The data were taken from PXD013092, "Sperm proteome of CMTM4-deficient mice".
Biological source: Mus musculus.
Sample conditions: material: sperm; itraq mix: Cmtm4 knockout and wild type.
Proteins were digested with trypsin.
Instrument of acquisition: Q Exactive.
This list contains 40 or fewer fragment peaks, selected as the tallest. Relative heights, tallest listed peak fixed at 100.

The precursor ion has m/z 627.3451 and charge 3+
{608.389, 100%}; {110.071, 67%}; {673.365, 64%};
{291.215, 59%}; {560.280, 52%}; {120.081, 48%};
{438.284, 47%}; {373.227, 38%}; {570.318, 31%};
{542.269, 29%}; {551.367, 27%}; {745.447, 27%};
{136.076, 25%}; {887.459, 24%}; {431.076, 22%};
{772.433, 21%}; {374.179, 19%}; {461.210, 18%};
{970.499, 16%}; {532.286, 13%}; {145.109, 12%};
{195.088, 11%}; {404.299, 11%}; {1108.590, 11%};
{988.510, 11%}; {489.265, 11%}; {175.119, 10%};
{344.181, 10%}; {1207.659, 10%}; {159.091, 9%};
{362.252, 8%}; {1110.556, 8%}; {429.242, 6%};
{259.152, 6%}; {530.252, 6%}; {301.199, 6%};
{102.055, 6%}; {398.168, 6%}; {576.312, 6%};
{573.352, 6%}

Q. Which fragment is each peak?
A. y(1) +K(+144.10) = 291.215; y(2) +F = 438.284; y(3) +L = 551.367; y(4) +G = 608.389; y(5) +H = 745.447; y(5) 2+ = 373.227; y(8) +DTF = 1108.590; y(9) +V = 1207.659; b(1) +(+144.10)-N = 259.152; b(2) +D = 374.179; b(3) +S = 461.210; b(4) +V = 560.280; b(5) +I = 673.365; b(6) +V = 772.433; b(7) +D = 887.459; b(8) +T = 988.510; b(4)-H2O = 542.269; b(8)-H2O = 970.499; a(4) = 532.286; internal-HG = 195.088; immonium H = 110.071; immonium F = 120.081; tag ion = 145.109

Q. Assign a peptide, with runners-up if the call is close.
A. (+144.10)-NDSVIVDTFHGLFK(+144.10)
Estimated confidence: confident

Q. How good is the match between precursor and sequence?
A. Compared with the calculated m/z (627.3434), the error amounts to +2.7 ppm.

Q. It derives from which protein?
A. Ubiquitin carboxyl-terminal hydrolase 11 (Usp11, Q99K46), residues 398 to 411; it is shared, with other genes numbering 1.

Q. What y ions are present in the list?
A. y1, y2, y3, y4, y5, y8 and y9.

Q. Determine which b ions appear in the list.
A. b1, b2, b3, b4, b5, b6, b7 and b8.